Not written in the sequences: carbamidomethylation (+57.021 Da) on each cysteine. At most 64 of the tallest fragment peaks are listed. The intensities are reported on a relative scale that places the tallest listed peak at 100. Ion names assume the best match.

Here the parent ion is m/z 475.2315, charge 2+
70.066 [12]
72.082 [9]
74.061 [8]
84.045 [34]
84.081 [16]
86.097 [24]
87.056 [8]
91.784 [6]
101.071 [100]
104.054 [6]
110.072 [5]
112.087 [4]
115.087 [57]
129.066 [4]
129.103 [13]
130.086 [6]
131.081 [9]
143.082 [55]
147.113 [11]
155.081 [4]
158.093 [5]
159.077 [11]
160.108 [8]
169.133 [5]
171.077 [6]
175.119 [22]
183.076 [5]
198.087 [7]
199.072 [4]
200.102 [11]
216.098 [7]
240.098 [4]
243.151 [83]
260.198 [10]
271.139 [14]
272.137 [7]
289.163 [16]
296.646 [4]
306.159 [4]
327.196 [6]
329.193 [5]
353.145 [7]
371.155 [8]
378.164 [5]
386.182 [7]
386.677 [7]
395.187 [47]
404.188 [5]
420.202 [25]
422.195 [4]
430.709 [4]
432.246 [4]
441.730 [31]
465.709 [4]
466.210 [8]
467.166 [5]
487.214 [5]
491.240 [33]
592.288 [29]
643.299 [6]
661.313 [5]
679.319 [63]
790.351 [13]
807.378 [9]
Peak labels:
74.061  T immonium
84.045  Q-17 immonium
87.056  N immonium
101.071  Q immonium
104.054  M immonium
112.087  R-17 immonium
115.087  a2
143.082  b2
158.093  y1-17
175.119  y1
198.087  internal-QS-18
200.102  internal-AQ
216.098  internal-QS
271.139  b3
272.137  y2-17
289.163  y2
296.646  y5(2+)
395.187  y7-18(2+)
420.202  y3
430.709  y8-18(2+)
491.240  y4
592.288  y5
661.313  y6-18
679.319  y6
790.351  y7-17
807.378  y7
Candidate sequences:
#1 AAQSTAMNR	99%
Mods: none | Theoretical neutral mass: 948.4447 Da | Mass error: +3.9 ppm | Matched intensity: 61% | Protein's organism: Mus musculus | Measured neutral mass: 948.448 Da

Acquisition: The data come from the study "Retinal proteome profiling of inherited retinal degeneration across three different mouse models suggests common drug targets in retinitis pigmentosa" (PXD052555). Origin (species): Mus musculus. Recorded for this sample: material: retina; genotype: wild type; health: healthy; time: postnatal day 38; setting: dark rearing to postnatal day 28, then cyclic light rearing for 9 days; sex: female. Proteolysis was carried out with trypsin. Acquisition details: instrument Q Exactive, fragmentation HCD.